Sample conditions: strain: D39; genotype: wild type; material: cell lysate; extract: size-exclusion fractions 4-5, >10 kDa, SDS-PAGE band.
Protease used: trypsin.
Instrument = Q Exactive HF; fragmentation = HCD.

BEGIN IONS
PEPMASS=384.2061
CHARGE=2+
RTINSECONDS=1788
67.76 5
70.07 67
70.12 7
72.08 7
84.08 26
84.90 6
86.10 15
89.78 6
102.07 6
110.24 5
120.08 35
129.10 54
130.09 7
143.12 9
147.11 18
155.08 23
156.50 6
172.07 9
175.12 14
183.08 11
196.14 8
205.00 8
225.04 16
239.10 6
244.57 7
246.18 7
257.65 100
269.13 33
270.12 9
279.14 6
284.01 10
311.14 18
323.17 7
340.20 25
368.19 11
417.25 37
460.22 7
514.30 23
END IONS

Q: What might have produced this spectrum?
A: [Gln->pyro-Glu]-QAAPGNVK
Conf.: 98%

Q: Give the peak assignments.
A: y5 2+ 257.65, imm(P) 70.07, y1-H2O 129.10, y4 417.25, internal-PGN 269.13, imm(K-NH3) 84.08, y5 514.30, a2 155.08, y1 147.11, b2 183.08, internal-PGNV 368.19, internal-GN 172.07, y2 246.18, imm(V) 72.08, y1-NH3 130.09